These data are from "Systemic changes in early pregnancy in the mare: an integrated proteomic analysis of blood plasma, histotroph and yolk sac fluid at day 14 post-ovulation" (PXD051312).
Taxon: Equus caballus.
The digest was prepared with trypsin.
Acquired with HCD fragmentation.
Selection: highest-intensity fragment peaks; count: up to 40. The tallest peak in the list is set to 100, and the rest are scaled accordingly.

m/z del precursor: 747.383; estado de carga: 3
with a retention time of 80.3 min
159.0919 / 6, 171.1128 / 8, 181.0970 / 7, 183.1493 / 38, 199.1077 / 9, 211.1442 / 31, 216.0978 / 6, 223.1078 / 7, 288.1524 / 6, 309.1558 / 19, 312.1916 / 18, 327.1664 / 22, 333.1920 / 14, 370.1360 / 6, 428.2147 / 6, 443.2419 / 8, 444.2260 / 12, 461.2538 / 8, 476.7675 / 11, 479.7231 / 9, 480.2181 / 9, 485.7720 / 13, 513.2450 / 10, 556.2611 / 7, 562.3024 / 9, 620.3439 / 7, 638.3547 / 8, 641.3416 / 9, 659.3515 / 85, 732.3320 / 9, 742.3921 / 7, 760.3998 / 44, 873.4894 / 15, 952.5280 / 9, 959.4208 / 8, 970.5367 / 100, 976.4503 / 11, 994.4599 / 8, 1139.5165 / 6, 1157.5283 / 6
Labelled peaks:
mz,ion
159.09,imm(W)
171.11,internal TP-CO
181.10,internal TP-H2O
183.15,internal LP-CO
199.11,internal TP
211.14,internal LP
216.10,b2
309.16,internal PTQ-H2O
312.19,internal PLT
327.17,internal PTQ
333.19,y2
370.14,b4-NH3
428.21,internal TPTQ
443.24,y3-H2O
444.23,y3-NH3
461.25,y3
476.77,y8-H2O 2+
485.77,y8 2+
513.25,internal PTQW
562.30,y4
638.35,internal PLTPTQ
641.34,y5-H2O
659.35,y5
732.33,b7-NH3
742.39,y6-H2O
760.40,y6
873.49,y7
952.53,y8-H2O
970.54,y8
976.45,b10-H2O
994.46,b10
1139.52,b11-H2O
1157.53,b11
Call: QSNGKYAASSYLPLTPTQWK [99%]
Theoretical neutral mass: 2239.1273 Da; Share of listed intensity explained: 92%; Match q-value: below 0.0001; Observed mass: 2239.127 Da